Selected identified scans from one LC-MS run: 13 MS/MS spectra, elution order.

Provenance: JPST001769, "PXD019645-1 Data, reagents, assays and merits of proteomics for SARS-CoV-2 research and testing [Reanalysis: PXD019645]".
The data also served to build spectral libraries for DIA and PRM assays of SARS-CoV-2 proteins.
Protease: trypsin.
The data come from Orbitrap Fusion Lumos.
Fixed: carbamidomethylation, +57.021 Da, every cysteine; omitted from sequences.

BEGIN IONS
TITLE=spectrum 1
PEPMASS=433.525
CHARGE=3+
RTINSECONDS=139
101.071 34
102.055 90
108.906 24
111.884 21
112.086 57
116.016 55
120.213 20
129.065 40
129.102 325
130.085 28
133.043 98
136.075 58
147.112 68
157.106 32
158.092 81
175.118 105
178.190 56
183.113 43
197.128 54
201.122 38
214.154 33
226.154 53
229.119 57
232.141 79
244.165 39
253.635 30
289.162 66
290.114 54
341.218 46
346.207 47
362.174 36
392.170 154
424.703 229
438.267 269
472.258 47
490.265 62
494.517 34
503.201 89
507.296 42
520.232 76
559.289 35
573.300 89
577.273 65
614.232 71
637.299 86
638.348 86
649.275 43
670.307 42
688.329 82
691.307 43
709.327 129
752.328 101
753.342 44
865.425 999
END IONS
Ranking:
- KPYTCEQCGR | 0.99
Intensity explained: 24% | Precursor neutral mass: 1297.553 Da
Matched peaks: 392.170 = y3, 175.118 = y1, 133.043 = imm C(cam), 102.055 = imm E, 503.201 = y4-NH3, 158.092 = y1-NH3, 232.141 = y2, 520.232 = y4, 490.265 = b4, 136.075 = imm Y, 112.086 = imm R-NH3, 226.154 = b2, 472.258 = b4-H2O, 649.275 = y5, 101.071 = imm Q

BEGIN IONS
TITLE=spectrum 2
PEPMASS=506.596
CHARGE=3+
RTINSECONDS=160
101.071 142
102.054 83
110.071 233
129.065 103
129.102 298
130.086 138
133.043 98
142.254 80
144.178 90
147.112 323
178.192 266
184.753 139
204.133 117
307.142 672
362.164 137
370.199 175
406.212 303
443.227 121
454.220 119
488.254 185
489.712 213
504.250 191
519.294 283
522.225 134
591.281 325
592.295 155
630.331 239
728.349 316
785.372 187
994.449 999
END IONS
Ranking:
- KKNEEQNQLVCK | 0.90
Intensity explained: 38% | Precursor neutral mass: 1516.766 Da
Matched peaks: 307.142 = y2, 147.112 = y1, 406.212 = y3, 129.102 = b2^2, 519.294 = y4, 630.331 = y5-NH3, 101.071 = imm Q, 130.086 = y1-NH3, 133.043 = imm C(cam), 102.054 = imm E

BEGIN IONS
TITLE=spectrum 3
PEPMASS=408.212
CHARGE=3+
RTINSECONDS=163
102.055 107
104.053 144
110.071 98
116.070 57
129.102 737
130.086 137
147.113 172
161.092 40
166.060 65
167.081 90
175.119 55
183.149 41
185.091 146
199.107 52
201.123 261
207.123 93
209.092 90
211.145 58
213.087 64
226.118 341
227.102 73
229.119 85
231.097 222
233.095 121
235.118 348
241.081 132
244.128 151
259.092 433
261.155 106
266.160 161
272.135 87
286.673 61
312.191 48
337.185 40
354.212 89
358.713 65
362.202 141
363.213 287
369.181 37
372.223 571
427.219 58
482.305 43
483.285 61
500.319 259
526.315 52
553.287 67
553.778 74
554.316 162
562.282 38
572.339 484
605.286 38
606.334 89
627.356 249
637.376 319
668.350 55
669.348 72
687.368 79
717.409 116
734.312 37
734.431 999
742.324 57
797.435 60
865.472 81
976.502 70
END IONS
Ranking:
- VEEMPHKPQK | 0.99
Intensity explained: 47% | Precursor neutral mass: 1221.614 Da
Matched peaks: 734.431 = y6, 129.102 = y1-H2O, 372.223 = y3, 637.376 = y5, 363.213 = PHK internal, 201.123 = a2, 500.319 = y4, 147.113 = y1, 104.053 = imm M, 130.086 = y1-NH3, 717.409 = y6-NH3, 102.055 = imm E, 110.071 = imm H, 354.212 = y3-H2O, 229.119 = b2, 865.472 = y7, 976.502 = y8-H2O, 482.305 = y4-H2O, 562.282 = y9^2

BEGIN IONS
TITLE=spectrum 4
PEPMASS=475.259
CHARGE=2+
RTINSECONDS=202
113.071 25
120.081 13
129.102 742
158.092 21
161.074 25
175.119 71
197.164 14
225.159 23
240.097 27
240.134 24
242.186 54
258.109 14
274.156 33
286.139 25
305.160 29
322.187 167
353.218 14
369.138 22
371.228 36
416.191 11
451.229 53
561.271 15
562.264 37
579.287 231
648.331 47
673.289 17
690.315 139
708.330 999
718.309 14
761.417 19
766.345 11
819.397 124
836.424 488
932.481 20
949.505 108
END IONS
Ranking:
- LKEQEFR | 0.99
Intensity explained: 72% | Precursor neutral mass: 948.503 Da
Matched peaks: 708.330 = y5, 836.424 = y6, 579.287 = y4, 322.187 = y2, 690.315 = y5-H2O, 819.397 = y6-NH3, 949.505 = p, 175.119 = y1, 242.186 = b2, 451.229 = y3, 562.264 = y4-NH3, 371.228 = b3, 305.160 = y2-NH3, 240.097 = EQ-H2O internal, 225.159 = b2-NH3, 158.092 = y1-NH3, 561.271 = y4-H2O, 353.218 = b3-H2O, 258.109 = EQ internal, 120.081 = imm F

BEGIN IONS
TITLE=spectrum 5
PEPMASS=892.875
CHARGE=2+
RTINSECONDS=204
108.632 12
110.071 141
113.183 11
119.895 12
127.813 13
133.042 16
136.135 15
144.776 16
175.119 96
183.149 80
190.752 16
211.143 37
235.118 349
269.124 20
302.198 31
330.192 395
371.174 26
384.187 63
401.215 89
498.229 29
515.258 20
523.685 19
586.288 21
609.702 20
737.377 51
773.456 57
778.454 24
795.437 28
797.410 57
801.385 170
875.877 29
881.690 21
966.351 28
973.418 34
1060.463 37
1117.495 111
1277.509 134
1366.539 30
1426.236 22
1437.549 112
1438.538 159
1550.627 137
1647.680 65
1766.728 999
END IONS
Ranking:
- HPLCCGSGDNTANPER | 0.99
Intensity explained: 58% | Precursor neutral mass: 1783.735 Da
Matched peaks: 330.192 = b3-H2O, 235.118 = b2, 801.385 = y7, 110.071 = imm H, 1550.627 = y14, 1277.509 = y12, 1437.549 = y13, 1117.495 = y11, 175.119 = y1, 401.215 = y3, 183.149 = PL-CO internal, 1647.680 = y15, 384.187 = y3-NH3, 1060.463 = y10, 211.143 = PL internal, 973.418 = y9, 1366.539 = b13-H2O, 498.229 = y4-NH3, 966.351 = b9-H2O, 371.174 = PLC internal, 586.288 = y5, 515.258 = y4, 133.042 = imm C(cam)

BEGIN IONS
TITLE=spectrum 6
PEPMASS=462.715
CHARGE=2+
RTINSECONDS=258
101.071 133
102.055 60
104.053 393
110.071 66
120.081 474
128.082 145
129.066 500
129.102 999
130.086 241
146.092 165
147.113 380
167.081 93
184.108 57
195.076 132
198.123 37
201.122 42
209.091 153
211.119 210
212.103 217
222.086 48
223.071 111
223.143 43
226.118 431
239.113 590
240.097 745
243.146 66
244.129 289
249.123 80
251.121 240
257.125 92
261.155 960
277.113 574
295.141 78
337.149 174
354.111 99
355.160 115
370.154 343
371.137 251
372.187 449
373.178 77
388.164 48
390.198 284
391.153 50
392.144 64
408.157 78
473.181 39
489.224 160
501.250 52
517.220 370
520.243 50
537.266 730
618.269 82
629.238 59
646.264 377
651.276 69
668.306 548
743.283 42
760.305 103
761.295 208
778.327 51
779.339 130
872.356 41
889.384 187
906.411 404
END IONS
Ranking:
- QQMFENK | 0.99
Intensity explained: 65% | Precursor neutral mass: 923.415 Da
Matched peaks: 129.102 = y1-H2O, 261.155 = y2, 240.097 = b2-NH3, 537.266 = y4, 239.113 = b2-H2O, 668.306 = y5, 120.081 = imm F, 372.187 = y3-H2O, 104.053 = imm M, 147.113 = y1, 646.264 = b5-H2O, 517.220 = b4-H2O, 370.154 = b3-H2O, 244.129 = y2-NH3, 390.198 = y3, 371.137 = b3-NH3, 130.086 = y1-NH3, 761.295 = b6-NH3, 101.071 = a1, 779.339 = y6-NH3, 760.305 = b6-H2O, 257.125 = b2, 408.157 = MFE internal, 651.276 = y5-NH3, 243.146 = y2-H2O, 102.055 = imm E, 520.243 = y4-NH3, 388.164 = b3

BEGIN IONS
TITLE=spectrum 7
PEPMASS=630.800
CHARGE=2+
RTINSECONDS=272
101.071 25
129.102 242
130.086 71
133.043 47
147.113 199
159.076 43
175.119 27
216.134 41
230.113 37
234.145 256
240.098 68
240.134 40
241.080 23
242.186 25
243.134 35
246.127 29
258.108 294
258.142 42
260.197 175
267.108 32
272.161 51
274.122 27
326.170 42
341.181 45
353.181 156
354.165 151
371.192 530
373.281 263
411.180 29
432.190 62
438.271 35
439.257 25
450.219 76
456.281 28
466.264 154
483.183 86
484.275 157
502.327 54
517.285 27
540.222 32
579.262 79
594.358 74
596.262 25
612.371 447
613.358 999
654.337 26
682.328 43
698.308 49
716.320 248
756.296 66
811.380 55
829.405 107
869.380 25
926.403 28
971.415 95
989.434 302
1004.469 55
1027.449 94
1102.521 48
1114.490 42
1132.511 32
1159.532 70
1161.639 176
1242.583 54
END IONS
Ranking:
- TGICIHETDSK | 0.99
Intensity explained: 36% | Precursor neutral mass: 1259.585 Da
Matched peaks: 989.434 = y8, 234.145 = y2, 716.320 = y6, 129.102 = y1-H2O, 147.113 = y1, 829.405 = y7, 971.415 = y8-H2O, 1027.449 = b9, 483.183 = HETD internal, 579.262 = y5, 450.219 = y4, 130.086 = y1-NH3, 1159.532 = y10, 432.190 = b4, 811.380 = b7, 272.161 = b3, 698.308 = y6-H2O, 1102.521 = y9, 133.043 = imm C(cam), 682.328 = b6, 159.076 = b2, 1114.490 = b10, 216.134 = y2-H2O, 540.222 = CIHE internal, 411.180 = CIH internal, 654.337 = a6

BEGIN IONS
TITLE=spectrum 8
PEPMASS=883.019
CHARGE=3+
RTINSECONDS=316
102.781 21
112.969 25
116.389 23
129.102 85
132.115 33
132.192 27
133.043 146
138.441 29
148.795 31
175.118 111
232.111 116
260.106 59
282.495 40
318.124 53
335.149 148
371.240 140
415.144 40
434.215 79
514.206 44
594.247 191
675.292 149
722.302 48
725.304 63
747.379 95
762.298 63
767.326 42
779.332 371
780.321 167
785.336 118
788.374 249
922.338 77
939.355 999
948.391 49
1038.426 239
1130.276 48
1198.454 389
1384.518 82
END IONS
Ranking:
- KENSSEICSNNGECVCGQCVCR | 0.99
Intensity explained: 77% | Precursor neutral mass: 2646.035 Da
Matched peaks: 939.355 = y7, 1198.454 = y9, 779.332 = y6, 788.374 = b7, 1038.426 = y8, 594.247 = y4, 675.292 = b6, 335.149 = y2, 133.043 = imm C(cam), 232.111 = CV-CO internal, 175.118 = y1, 1384.518 = y11, 434.215 = y3, 922.338 = y7-NH3, 762.298 = y6-NH3, 725.304 = b13^2, 260.106 = CV internal, 318.124 = y2-NH3, 722.302 = y5

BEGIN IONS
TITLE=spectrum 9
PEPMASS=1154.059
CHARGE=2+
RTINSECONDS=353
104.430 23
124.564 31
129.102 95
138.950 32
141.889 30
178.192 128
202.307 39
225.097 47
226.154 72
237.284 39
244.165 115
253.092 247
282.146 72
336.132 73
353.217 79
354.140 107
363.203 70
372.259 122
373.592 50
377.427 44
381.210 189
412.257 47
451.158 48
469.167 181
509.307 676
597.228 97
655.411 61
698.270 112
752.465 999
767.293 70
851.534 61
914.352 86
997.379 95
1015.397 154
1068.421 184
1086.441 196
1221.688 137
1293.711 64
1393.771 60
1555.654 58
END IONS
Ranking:
- DHTDQTSETAPDASVPPSVKPK | 0.99
Intensity explained: 88% | Precursor neutral mass: 2306.103 Da
Matched peaks: 752.465 = y7, 509.307 = PPSVK internal, 253.092 = b2, 1086.441 = b10, 381.210 = SVPP internal, 1068.421 = b10-H2O, 469.167 = b4, 1015.397 = b9, 1221.688 = y12, 372.259 = y3, 244.165 = y2, 698.270 = b6, 354.140 = b3, 597.228 = b5, 129.102 = y1-H2O, 997.379 = b9-H2O, 914.352 = b8, 336.132 = b3-H2O, 226.154 = y2-H2O, 282.146 = PPS internal, 767.293 = b7-H2O, 655.411 = y6, 851.534 = y8, 1393.771 = y14, 1555.654 = b15, 451.158 = b4-H2O, 412.257 = PSVK internal, 225.097 = a2

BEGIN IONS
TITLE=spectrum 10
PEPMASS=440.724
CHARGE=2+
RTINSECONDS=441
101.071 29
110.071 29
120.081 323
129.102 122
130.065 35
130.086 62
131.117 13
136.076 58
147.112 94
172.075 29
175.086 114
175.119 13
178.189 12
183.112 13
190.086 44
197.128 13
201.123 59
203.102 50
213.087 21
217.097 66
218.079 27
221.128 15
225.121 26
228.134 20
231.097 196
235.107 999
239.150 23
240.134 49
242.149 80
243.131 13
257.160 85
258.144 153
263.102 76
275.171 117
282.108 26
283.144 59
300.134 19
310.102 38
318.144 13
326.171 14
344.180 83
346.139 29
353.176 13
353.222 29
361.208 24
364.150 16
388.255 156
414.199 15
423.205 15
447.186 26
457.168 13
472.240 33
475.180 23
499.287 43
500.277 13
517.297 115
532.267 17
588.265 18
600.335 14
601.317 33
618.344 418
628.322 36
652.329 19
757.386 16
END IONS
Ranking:
- DFTELQK | 0.99
Intensity explained: 77% | Precursor neutral mass: 879.433 Da
Matched peaks: 235.107 = a2, 618.344 = y5, 120.081 = imm F, 231.097 = TE internal, 388.255 = y3, 258.144 = y2-NH3, 129.102 = y1-H2O, 275.171 = y2, 517.297 = y4, 147.112 = y1, 257.160 = y2-H2O, 344.180 = TEL internal, 242.149 = LQ internal, 263.102 = b2, 130.086 = y1-NH3, 203.102 = TE-CO internal, 499.287 = y4-H2O, 472.240 = TELQ internal, 601.317 = y5-NH3, 346.139 = b3-H2O, 101.071 = imm Q, 225.121 = EL-H2O internal, 475.180 = b4-H2O, 213.087 = TE-H2O internal, 588.265 = b5-H2O, 364.150 = b3, 600.335 = y5-H2O, 326.171 = TEL-H2O internal, 243.131 = EL internal

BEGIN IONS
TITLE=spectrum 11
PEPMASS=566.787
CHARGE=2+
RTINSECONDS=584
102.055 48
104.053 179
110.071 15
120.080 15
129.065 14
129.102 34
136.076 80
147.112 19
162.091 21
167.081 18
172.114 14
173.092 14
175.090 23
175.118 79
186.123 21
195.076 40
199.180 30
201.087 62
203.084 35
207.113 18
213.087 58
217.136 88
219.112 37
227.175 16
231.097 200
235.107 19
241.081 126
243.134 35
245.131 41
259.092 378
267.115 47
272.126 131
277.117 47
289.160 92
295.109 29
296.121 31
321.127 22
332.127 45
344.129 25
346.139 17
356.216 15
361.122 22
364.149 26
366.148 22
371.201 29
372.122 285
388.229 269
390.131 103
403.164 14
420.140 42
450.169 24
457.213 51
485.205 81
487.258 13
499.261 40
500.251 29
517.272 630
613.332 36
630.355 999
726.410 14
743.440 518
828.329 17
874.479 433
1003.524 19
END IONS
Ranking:
- EEMLLEVNR | 0.99
Intensity explained: 80% | Precursor neutral mass: 1131.559 Da
Matched peaks: 630.355 = y5, 517.272 = y4, 743.440 = y6, 874.479 = y7, 259.092 = b2, 372.122 = b3-H2O, 388.229 = y3, 231.097 = a2, 104.053 = imm M, 241.081 = b2-H2O, 390.131 = b3, 289.160 = y2, 217.136 = ML-CO internal, 485.205 = b4-H2O, 175.118 = y1, 102.055 = a1, 245.131 = ML internal, 499.261 = y4-H2O, 613.332 = y5-NH3, 243.134 = LE internal, 199.180 = LL-CO internal, 371.201 = y3-NH3, 1003.524 = y8, 227.175 = LL internal, 356.216 = LLE internal, 726.410 = y6-NH3, 487.258 = EMLL internal

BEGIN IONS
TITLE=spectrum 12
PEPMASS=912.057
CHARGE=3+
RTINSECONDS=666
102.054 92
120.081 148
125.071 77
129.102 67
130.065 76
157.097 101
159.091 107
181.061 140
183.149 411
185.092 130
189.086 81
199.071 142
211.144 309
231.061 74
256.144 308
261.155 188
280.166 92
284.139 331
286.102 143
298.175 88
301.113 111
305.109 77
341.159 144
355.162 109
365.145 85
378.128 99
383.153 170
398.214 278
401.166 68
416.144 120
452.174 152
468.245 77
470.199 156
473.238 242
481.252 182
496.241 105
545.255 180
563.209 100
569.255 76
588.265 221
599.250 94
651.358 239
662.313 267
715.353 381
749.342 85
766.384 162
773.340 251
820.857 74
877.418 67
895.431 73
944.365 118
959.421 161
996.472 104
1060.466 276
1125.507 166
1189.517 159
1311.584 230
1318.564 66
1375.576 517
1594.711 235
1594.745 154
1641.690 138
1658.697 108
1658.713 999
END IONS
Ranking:
- ESSPLFDDGQPWGEETEDGIM(+15.99)HNK | 0.90
Intensity explained: 79% | Precursor neutral mass: 2733.149 Da
Matched peaks: 1658.713 = y14, 1375.576 = y12, 183.149 = PL-CO internal, 715.353 = y6, 284.139 = PW internal, 211.144 = PL internal, 256.144 = PW-CO internal, 398.214 = y3, 1060.466 = y9, 473.238 = PLFD internal, 651.358 = y6-CH4SO, 1594.711 = y14-CH4SO, 1311.584 = y12-CH4SO, 588.265 = PLFDD internal, 261.155 = y2, 481.252 = y4-CH4SO, 545.255 = y4, 383.153 = b4-H2O, 766.384 = y7-CH4SO, 959.421 = y8, 1189.517 = y10, 470.199 = PWGE internal, 120.081 = imm F, 341.159 = PWG internal, 286.102 = b3-H2O, 199.071 = b2-H2O, 1641.690 = y14-NH3, 185.092 = SP internal, 416.144 = DDGQ internal, 301.113 = DGQ internal, 159.091 = imm W, 496.241 = b5-H2O, 996.472 = y9-CH4SO, 157.097 = SP-CO internal, 378.128 = FDD internal, 280.166 = SPL-H2O internal, 102.054 = a1, 298.175 = SPL internal, 189.086 = a2, 231.061 = DD internal, 820.857 = y14-H2O^2, 401.166 = b4, 129.102 = y1-H2O, 1318.564 = y11

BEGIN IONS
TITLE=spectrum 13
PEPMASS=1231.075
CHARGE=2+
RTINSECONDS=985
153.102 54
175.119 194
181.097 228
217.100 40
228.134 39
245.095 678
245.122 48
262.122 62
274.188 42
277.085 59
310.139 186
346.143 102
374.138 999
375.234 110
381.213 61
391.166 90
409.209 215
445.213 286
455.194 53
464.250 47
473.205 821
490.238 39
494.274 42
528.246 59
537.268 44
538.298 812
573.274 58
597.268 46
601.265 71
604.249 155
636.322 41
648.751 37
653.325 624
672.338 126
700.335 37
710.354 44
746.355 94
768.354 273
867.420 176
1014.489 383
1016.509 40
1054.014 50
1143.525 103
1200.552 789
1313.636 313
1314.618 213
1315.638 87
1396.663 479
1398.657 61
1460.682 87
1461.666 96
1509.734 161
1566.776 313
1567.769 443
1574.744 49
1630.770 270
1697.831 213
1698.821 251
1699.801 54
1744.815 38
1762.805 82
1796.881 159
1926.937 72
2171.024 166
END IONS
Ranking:
- AGVPM(+15.99)EVMGLM(+15.99)LGEFVDDYTVR | 0.99
Intensity explained: 61% | Precursor neutral mass: 2460.135 Da
Matched peaks: 374.138 = PM(+15.99)E internal, 473.205 = VPM(+15.99)E internal, 538.298 = y4, 1200.552 = y10, 653.325 = y5, 1567.769 = y14-CH4SO isotope, 1014.489 = y8, 1566.776 = y14-CH4SO, 1313.636 = y11, 768.354 = y6, 1630.770 = y14, 175.119 = y1, 867.420 = y7, 1796.881 = y16-CH4SO, 604.249 = PM(+15.99)EVM internal, 672.338 = a7, 375.234 = y3, 1143.525 = y9, 1460.682 = y12, 601.265 = b6, 537.268 = b6-CH4SO, 274.188 = y2, 228.134 = b3, 700.335 = b7